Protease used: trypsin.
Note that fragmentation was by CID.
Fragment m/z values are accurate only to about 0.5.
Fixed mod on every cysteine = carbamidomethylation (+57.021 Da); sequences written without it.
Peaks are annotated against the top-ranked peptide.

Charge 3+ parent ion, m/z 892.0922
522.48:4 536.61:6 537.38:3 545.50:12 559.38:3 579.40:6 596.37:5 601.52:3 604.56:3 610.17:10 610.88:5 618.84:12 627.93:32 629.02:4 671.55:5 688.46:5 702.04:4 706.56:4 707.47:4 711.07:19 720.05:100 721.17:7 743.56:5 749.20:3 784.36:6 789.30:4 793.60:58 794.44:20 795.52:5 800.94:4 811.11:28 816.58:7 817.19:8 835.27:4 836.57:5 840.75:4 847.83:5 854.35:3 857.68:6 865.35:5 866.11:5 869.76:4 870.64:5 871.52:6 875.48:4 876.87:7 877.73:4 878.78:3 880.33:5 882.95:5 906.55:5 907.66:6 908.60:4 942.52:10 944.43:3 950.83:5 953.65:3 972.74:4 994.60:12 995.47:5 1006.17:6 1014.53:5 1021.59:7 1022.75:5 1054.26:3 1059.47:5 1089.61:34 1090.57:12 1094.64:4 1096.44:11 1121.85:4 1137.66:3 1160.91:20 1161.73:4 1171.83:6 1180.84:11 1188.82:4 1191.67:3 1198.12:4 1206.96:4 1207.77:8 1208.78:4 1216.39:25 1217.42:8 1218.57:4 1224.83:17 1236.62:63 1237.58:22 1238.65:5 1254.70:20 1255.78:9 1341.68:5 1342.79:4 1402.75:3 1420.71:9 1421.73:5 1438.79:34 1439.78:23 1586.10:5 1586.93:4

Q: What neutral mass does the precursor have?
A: Applying (m/z − 1.00728) × 3 yields 2673.255 Da.

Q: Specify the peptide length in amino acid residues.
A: 24 residues.

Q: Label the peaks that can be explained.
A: 579.40 (y5) | 707.47 (y6) | 794.44 (y7) | 994.60 (y9) | 1254.70 (y11) | 627.93 (y11++) | 1341.68 (y12) | 671.55 (y12++) | 1438.79 (y13) | 720.05 (y13++) | 793.60 (y14++) | 871.52 (b8) | 942.52 (b9) | 1089.61 (b10) | 545.50 (b10++) | 1236.62 (b11) | 618.84 (b11++) | 1420.71 (b13) | 1180.84 (b21++) | 1216.39 (b22++) | 711.07 (b13++ or y13-H2O++) | 795.52 (y7 13C) | 995.47 (y9 13C) | 1090.57 (b10 13C) | 1237.58 (b11 13C) | 1255.78 (y11 13C) | 1342.79 (y12 13C) | 1439.78 (y13 13C)

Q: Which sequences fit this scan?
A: TPDKAEDNAFFPSPYSLSQYTAPK
Chance of being right: 99%
Other candidates: none in contention

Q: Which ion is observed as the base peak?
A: The peak at m/z 720.05 is y13++: the last 13 residues (PSPYSLSQYTAPK), charge 2+.

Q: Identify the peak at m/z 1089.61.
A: m/z 1089.61 represents b10, namely the first 10 residues (TPDKAEDNAF), charge 1+.

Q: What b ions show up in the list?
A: b8, b9, b10, b11, b13, b21 and b22.

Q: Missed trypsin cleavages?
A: missed=1; after K4.